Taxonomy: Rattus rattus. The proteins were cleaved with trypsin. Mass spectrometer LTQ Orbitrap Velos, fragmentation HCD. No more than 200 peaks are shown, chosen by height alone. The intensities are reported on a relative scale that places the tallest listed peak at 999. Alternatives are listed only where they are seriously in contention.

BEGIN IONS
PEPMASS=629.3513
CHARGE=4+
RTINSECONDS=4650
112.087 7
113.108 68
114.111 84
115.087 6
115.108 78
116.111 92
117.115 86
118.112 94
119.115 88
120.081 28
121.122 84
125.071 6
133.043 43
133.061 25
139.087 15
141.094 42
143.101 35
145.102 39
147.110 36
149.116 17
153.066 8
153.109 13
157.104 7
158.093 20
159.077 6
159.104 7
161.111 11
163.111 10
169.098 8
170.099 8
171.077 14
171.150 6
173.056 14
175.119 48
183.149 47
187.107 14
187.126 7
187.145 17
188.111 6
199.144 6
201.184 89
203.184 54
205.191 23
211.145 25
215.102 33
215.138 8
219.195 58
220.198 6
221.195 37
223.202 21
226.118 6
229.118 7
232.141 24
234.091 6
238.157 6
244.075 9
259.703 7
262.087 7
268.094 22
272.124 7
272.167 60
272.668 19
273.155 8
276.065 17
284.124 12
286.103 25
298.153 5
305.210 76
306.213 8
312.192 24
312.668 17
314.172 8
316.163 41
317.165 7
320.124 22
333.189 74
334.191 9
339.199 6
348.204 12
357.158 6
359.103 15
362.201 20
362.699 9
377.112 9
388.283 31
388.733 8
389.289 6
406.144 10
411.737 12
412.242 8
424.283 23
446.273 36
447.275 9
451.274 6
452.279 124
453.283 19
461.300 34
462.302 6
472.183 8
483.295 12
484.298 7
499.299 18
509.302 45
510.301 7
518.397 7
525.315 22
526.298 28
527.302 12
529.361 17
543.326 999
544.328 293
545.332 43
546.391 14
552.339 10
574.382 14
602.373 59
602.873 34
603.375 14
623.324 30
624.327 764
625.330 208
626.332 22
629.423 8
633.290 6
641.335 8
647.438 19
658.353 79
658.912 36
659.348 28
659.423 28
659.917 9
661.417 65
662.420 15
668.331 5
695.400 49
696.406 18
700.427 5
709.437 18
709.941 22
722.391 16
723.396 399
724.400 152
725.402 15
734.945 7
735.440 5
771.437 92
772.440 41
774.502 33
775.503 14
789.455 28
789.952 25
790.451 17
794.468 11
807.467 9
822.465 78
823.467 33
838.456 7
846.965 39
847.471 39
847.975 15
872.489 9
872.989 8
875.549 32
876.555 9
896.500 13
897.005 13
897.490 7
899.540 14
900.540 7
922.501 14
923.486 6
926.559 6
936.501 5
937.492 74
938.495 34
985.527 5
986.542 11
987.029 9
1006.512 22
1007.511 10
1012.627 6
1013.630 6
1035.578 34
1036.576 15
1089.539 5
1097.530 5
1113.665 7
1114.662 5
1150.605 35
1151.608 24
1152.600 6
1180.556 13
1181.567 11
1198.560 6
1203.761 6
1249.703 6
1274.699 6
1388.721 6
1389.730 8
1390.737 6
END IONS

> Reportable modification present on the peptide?
Yes. What should be reported: an iTRAQ 8-plex tag on the N-terminus, carbamidomethylation on C7 and an iTRAQ 8-plex tag on K10.

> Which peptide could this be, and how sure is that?
(itraq8)-FGDVVDC(cam)TLK(itraq8)LDPITGR (99%)

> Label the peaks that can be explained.
mz,ion
112.087,imm. R-NH3
113.108,reporter
114.111,reporter
115.108,reporter
116.111,reporter
117.115,reporter
118.112,reporter
119.115,reporter
121.122,reporter
133.043,imm. C(cam)
158.093,y1-NH3
159.077,int TG
171.150,int VV-CO
173.056,int GD
175.119,y1
183.149,int PI-CO
187.107,int DV-CO
187.145,int TL-CO
199.144,int VV
211.145,int PI
215.102,int DV
215.138,int TL
229.118,int LD
232.141,y2
234.091,int C(cam)T-CO
244.075,int C(cam)T-H2O
262.087,int C(cam)T
272.124,int GDV
272.167,y5++
272.668,y5++ iso1
276.065,int DC(cam)
305.210,tag ion
306.213,tag ion iso1
312.192,int PIT
314.172,int DVV
316.163,y3-NH3
317.165,y3-NH3 iso1
333.189,y3
334.191,y3 iso1
359.103,int DC(cam)T-H2O
377.112,int DC(cam)T
424.283,a1
446.273,y4
447.275,y4 iso1
452.279,b1
453.283,b1 iso1
509.302,b2
510.301,b2 iso1
518.397,int LK(itraq8)-CO
525.315,y5-H2O
526.298,y5-NH3
527.302,y5-NH3 iso1
543.326,y5
544.328,y5 iso1
545.332,y5 iso2
546.391,int LK(itraq8)
602.373,y8++
602.873,y8++ iso1
603.375,y8++ iso2
624.327,b3
625.330,b3 iso1
626.332,b3 iso2
629.423,int TLK(itraq8)-H2O
647.438,int TLK(itraq8)
658.353,y6
658.912,y9++
659.348,y6 iso1
659.423,y9++ iso1
659.917,y9++ iso2
661.417,int K(itraq8)LD
662.420,int K(itraq8)LD iso1
695.400,a4
696.406,a4 iso1
700.427,y10-H2O++
709.437,y10++
709.941,y10++ iso1
723.396,b4
724.400,b4 iso1
725.402,b4 iso2
771.437,y7
772.440,y7 iso1
774.502,int LK(itraq8)LD
775.503,int LK(itraq8)LD iso1
789.455,y11++
789.952,y11++ iso1
790.451,y11++ iso2
794.468,a5
807.467,int C(cam)TLK(itraq8)
822.465,b5
823.467,b5 iso1
838.456,y12-NH3++
846.965,y12++
847.471,y12++ iso1
847.975,y12++ iso2
872.489,b10++
872.989,b10++ iso1
896.500,y13++
897.005,y13++ iso1
937.492,b6
938.495,b6 iso1
986.542,b12++
987.029,b12++ iso1
1097.530,b7
1180.556,b8-H2O
1181.567,b8-H2O iso1
1198.560,b8

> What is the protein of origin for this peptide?
Heterogeneous nuclear ribonucleoprotein D0 (Hnrnpd, Q9JJ54, Rattus norvegicus), residues 118 to 134; the same sequence is also encoded elsewhere (other genes: 1).

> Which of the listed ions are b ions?
b1, b2, b3, b4, b5, b6, b7, b8, b10 and b12.

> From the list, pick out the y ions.
y1, y2, y3, y4, y5, y6, y7, y8, y9, y10, y11, y12 and y13.